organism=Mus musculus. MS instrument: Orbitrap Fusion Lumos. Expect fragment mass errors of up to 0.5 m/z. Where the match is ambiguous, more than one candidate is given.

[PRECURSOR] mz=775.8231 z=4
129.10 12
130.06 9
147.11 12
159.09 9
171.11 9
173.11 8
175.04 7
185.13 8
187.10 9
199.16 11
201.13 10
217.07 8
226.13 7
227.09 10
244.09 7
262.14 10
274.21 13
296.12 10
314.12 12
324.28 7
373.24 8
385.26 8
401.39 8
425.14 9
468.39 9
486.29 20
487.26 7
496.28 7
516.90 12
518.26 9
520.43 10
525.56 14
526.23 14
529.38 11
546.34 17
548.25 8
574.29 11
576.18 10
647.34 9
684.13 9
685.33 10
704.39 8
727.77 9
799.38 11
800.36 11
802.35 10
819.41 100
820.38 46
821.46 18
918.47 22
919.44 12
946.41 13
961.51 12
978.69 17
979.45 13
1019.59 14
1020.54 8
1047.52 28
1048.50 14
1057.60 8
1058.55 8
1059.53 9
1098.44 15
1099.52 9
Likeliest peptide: REFITGDVEPTDAESAWHS(ph)ENEEEDK, 50%; else REFITGDVEPTDAES(ph)AWHSENEEEDK, 35%; else REFITGDVEPT(ph)DAESAWHSENEEEDK, 10%
Same sequence; the site is what is uncertain.
Source protein: Nucleosome assembly protein 1-like 4 (Nap1l4, Q78ZA7) | Taxon: Mus musculus | Neutral mass: 3099.263 Da
Peak annotations (best match):
- 147.11: y1
- 262.14: y2
- 217.07: b3++
- 546.34: b4
- 647.34: b5
- 324.28: b5++
- 704.39: b6
- 819.41: b7
- 918.47: b8
- 1047.52: b9
- 244.09: y2-H2O
- 1098.44: y9-H3PO4
- 548.25: y14-H3PO4+++
- 802.35: b7-NH3
- 129.10: a1 or y1-H2O
- 978.69: y17-H3PO4++ or y16++
- 159.09: immonium W
- 820.38: b7 M+1
- 919.44: b8 M+1
- 1048.50: b9 M+1
- 1099.52: y9-H3PO4 M+1